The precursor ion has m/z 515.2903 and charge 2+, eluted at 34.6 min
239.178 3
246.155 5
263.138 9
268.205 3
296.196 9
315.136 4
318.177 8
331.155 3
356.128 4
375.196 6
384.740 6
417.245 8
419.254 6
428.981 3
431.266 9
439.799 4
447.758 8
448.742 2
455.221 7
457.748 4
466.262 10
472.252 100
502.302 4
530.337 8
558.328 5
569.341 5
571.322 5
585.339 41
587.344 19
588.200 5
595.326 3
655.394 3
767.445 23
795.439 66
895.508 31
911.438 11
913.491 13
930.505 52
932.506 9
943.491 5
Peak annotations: 246.155 -> y2 +AR, 375.196 -> y3 +E, 472.252 -> y4 +P, 585.339 -> y5 +L, 767.445 -> y7 +S(-18.01)L, 930.505 -> y8 +Y, 263.138 -> b2 +VY, 558.328 -> b5 +S(-18.01)LL, 655.394 -> b6 +P, 455.221 -> y4-17, 913.491 -> y8-17, 530.337 -> a5, 296.196 -> int S(-18.01)LL
Rank 1: VYS(-18.01)LLPEAR (confidence 0.90)
Modified residues: dehydration on S3
Calculated monoisotopic mass: 1028.5655 Da
Explained intensity: 53%
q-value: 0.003

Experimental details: Species: Flavobacterium johnsoniae. Proteolytic enzyme: trypsin. Acquired on timsTOF Pro.